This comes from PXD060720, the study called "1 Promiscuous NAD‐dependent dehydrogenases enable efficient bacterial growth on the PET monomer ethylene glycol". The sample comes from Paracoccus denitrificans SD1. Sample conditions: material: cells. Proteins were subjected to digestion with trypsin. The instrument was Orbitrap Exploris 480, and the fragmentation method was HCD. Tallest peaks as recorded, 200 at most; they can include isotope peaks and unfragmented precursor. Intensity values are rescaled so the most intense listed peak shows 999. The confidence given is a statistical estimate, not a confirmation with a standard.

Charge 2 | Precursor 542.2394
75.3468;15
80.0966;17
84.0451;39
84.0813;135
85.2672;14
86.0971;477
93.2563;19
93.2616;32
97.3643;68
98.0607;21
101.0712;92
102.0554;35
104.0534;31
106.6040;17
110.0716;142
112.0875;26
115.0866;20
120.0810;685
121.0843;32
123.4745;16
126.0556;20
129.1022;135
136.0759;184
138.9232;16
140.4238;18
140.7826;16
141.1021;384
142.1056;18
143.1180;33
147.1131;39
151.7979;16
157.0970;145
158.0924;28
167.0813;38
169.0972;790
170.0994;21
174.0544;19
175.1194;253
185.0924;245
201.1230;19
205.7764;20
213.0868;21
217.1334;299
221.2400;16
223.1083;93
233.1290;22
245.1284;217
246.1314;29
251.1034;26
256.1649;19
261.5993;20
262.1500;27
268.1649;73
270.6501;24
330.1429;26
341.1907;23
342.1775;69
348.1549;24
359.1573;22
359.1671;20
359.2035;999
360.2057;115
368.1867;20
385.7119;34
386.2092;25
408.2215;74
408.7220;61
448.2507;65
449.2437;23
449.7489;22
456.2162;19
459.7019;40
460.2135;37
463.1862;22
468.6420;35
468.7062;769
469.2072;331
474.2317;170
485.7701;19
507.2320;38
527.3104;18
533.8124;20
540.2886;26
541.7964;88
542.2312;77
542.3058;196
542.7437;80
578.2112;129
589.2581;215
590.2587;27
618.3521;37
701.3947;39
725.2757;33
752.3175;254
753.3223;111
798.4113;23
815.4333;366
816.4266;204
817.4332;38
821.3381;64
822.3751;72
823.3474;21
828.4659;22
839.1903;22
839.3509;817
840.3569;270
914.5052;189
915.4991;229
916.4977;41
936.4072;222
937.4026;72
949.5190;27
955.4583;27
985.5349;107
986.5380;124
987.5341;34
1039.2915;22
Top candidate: FPSYDDPSR (confidence 99%)
Modified residues: none; Theoretical neutral mass: 1082.4669 Da; Error: -2.4 ppm; Explained intensity: 56%; Backbone bonds with an ion: 8 of 8; From protein: Putative transcriptional regulator, XRE family (Pden_1093, A1B107); Taxon: Paracoccus denitrificans; Observed mass: 1082.464 Da
Fragment matches: 175.1194 is y1 | 262.1500 is y2 | 359.2035 is y3 | 474.2317 is y4 | 589.2581 is y5 | 752.3175 is y6 | 839.3509 is y7 | 936.4072 is y8 | 468.7062 is y8^2 | 245.1284 is b2 | 725.2757 is b6 | 158.0924 is y1-NH3 | 341.1907 is y3-H2O | 342.1775 is y3-NH3 | 456.2162 is y4-H2O | 821.3381 is y7-H2O | 459.7019 is y8-H2O^2 | 217.1334 is a2 | 157.0970 is internal PS-CO | 167.0813 is internal PS-H2O | 185.0924 is internal PS | 213.0868 is internal DP | 223.1083 is internal SY-CO | 251.1034 is internal SY | 330.1429 is internal PSY-H2O | 348.1549 is internal PSY | 578.2112 is internal PSYDD | 112.0875 is imm(R-NH3) | 120.0810 is imm(F) | 136.0759 is imm(Y) | 121.0843 is imm(F) 13C | 246.1314 is b2 13C | 360.2057 is y3 13C | 469.2072 is y8^2 13C | 590.2587 is y5 13C | 753.3223 is y6 13C | 840.3569 is y7 13C | 937.4026 is y8 13C